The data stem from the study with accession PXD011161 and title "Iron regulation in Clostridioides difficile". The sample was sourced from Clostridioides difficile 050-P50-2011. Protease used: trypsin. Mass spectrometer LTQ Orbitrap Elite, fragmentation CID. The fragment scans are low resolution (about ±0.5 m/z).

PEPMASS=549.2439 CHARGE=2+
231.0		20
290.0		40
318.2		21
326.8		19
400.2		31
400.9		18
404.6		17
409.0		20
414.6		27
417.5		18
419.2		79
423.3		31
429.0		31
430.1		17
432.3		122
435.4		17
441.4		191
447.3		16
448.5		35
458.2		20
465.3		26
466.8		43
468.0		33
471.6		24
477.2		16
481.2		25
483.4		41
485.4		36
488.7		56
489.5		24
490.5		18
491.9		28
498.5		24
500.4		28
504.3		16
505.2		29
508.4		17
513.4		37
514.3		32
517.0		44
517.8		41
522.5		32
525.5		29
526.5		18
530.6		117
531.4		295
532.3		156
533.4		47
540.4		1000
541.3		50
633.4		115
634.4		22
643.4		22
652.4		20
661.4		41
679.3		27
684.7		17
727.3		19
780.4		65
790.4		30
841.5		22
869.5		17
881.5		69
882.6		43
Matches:
1) TDTM(+15.99)TLEDR | 99%
Formula: C42H72N12O20S | Calculated monoisotopic mass: 1096.4707 Da | Cleavages seen: 5 of 8 | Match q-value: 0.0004 | Measured neutral mass: 1096.473 Da
Fragment ions:
231.0		20 = n/a
290.0		40 = n/a
318.2		21 = b3
326.8		19 = n/a
400.2		31 = n/a
400.9		18 = n/a
404.6		17 = n/a
409.0		20 = n/a
414.6		27 = n/a
417.5		18 = n/a
419.2		79 = y3
423.3		31 = n/a
429.0		31 = n/a
430.1		17 = n/a
432.3		122 = y7-H2O²⁺
435.4		17 = n/a
441.4		191 = y7²⁺
447.3		16 = n/a
448.5		35 = n/a
458.2		20 = n/a
465.3		26 = b4
466.8		43 = n/a
468.0		33 = n/a
471.6		24 = n/a
477.2		16 = n/a
481.2		25 = n/a
483.4		41 = n/a
485.4		36 = n/a
488.7		56 = n/a
489.5		24 = n/a
490.5		18 = n/a
491.9		28 = n/a
498.5		24 = n/a
500.4		28 = n/a
504.3		16 = n/a
505.2		29 = n/a
508.4		17 = n/a
513.4		37 = n/a
514.3		32 = n/a
517.0		44 = n/a
517.8		41 = n/a
522.5		32 = n/a
525.5		29 = n/a
526.5		18 = n/a
530.6		117 = n/a
531.4		295 = n/a
532.3		156 = y4
533.4		47 = y4 M+1
540.4		1000 = parent-H2O²⁺
541.3		50 = n/a
633.4		115 = y5
634.4		22 = y5 M+1
643.4		22 = n/a
652.4		20 = n/a
661.4		41 = b6-H2O
679.3		27 = b6
684.7		17 = n/a
727.3		19 = n/a
780.4		65 = n/a
790.4		30 = b7-H2O
841.5		22 = n/a
869.5		17 = n/a
881.5		69 = y7
882.6		43 = y7 M+1